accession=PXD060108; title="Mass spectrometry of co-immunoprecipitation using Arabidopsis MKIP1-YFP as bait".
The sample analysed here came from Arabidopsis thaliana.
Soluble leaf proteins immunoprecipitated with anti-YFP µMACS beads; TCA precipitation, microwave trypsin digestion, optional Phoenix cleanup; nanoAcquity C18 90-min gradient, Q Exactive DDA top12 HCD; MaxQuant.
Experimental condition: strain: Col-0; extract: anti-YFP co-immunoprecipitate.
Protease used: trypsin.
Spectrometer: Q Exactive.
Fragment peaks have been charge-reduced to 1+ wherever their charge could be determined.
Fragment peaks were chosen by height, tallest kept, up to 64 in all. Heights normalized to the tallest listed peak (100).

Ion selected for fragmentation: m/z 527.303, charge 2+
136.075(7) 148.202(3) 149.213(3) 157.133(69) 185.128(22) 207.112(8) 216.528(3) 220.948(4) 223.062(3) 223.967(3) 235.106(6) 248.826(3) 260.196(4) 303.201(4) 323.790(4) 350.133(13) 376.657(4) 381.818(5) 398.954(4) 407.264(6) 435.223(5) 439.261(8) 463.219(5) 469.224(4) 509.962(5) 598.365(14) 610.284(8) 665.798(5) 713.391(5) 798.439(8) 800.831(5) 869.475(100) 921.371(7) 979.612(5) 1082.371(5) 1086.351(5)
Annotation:
* 260.196 = y2
* 407.264 = y3
* 798.439 = y6
* 869.475 = y7
* 185.128 = b2
* 157.133 = a2
* 207.112 = int. AY-CO
* 235.106 = int. AY
* 350.133 = int. AYD
* 463.219 = int. IAYD
* 136.075 = Y immonium
Top candidate: AIAYDLFLK (probable, 95%)
Chemical formula: C52H80N10O13
Backbone bonds with an ion: 4 of 8
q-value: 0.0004
Observed mass: 1052.591 Da
Order taken from the database: A1-I2, Y4-L6, L8-K9